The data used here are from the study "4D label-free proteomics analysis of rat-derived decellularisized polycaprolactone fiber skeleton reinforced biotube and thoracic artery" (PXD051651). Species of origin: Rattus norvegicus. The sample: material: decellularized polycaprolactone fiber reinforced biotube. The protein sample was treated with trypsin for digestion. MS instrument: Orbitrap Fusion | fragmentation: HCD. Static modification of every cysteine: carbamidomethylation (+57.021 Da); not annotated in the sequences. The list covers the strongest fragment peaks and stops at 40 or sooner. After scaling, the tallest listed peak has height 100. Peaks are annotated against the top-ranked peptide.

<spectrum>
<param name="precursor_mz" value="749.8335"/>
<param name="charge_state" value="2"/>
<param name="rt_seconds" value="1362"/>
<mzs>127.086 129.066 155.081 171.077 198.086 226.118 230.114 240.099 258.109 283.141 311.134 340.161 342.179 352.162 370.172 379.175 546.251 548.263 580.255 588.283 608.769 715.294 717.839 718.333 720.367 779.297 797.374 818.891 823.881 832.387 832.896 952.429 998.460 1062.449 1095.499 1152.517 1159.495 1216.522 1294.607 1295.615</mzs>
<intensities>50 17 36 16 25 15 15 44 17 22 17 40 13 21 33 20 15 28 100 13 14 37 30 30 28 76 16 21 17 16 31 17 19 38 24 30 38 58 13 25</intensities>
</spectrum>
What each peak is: 580.255 = y(11)²⁺ | 779.297 = y(7) | 1216.522 = y(12) | 127.086 = a(2) | 340.161 = b(4) | 1159.495 = y(11) | 1062.449 = y(10) | 715.294 = y(7)-CH4SO | 155.081 = b(2) | 720.367 = b(8) | 1095.499 = y(11)-CH4SO | 283.141 = b(3) | 379.175 = y(3) | 171.077 = internal P[Oxidation]G | 226.118 = internal PQ | 608.769 = y(12)²⁺
Candidate sequences: {"GPQGPP[Oxidation]GLP[Oxidation]GDDGM[Oxidation]R": 0.40}
Neutral mass: 1497.652 Da